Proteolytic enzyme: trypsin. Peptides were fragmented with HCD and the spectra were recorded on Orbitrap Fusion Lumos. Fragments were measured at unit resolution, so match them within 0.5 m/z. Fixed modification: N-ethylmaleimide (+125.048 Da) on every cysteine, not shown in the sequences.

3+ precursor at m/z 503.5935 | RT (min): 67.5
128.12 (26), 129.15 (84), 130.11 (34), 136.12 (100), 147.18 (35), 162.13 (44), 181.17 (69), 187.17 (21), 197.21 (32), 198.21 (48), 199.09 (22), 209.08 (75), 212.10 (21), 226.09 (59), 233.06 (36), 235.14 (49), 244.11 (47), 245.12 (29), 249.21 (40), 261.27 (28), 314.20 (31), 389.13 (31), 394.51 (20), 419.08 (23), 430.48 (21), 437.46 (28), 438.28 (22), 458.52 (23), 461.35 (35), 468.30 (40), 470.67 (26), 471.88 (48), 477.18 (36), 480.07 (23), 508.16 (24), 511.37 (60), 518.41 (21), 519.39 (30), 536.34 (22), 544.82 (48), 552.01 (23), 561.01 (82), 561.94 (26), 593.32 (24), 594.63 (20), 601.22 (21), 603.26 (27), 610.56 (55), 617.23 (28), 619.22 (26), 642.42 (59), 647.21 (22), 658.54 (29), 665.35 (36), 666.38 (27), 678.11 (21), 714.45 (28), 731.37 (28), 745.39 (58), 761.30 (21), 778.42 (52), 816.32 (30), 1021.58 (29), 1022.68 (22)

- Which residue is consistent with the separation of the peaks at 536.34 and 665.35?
  Taking the difference yields 129.01, in agreement with glutamate (E), residue mass 129.04.

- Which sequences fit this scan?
  [+26.0157]-QAYVDKLEELM[+15.9949]K
How sure: fairly confident

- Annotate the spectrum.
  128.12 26 unknown
129.15 84 y1-18
130.11 34 unknown
136.12 100 Y immonium
147.18 35 y1
162.13 44 unknown
181.17 69 unknown
187.17 21 unknown
197.21 32 unknown
198.21 48 a2
199.09 22 unknown
209.08 75 unknown
212.10 21 unknown
226.09 59 b2
233.06 36 unknown
235.14 49 unknown
244.11 47 unknown
245.12 29 unknown
249.21 40 unknown
261.27 28 unknown
314.20 31 unknown
389.13 31 b3
394.51 20 unknown
419.08 23 unknown
430.48 21 unknown
437.46 28 unknown
438.28 22 unknown
458.52 23 unknown
461.35 35 unknown
468.30 40 unknown
470.67 26 unknown
471.88 48 unknown
477.18 36 unknown
480.07 23 unknown
508.16 24 unknown
511.37 60 y8(2+)
518.41 21 unknown
519.39 30 unknown
536.34 22 y4
544.82 48 unknown
552.01 23 b9(2+) or y9-18(2+)
561.01 82 y9(2+)
561.94 26 unknown
593.32 24 unknown
594.63 20 unknown
601.22 21 unknown
603.26 27 b5
610.56 55 unknown
617.23 28 unknown
619.22 26 unknown
642.42 59 y10(2+)
647.21 22 unknown
658.54 29 unknown
665.35 36 y5
666.38 27 unknown
678.11 21 y11(2+)
714.45 28 unknown
731.37 28 b6
745.39 58 unknown
761.30 21 unknown
778.42 52 y6
816.32 30 unknown
1021.58 29 y8
1022.68 22 y8 isotope

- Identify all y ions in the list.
  y1, y4, y5, y6, y8, y9, y10 and y11.

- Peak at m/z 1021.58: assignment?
  m/z 1021.58 is y8: the last 8 residues (DKLEELMK), charge 1+.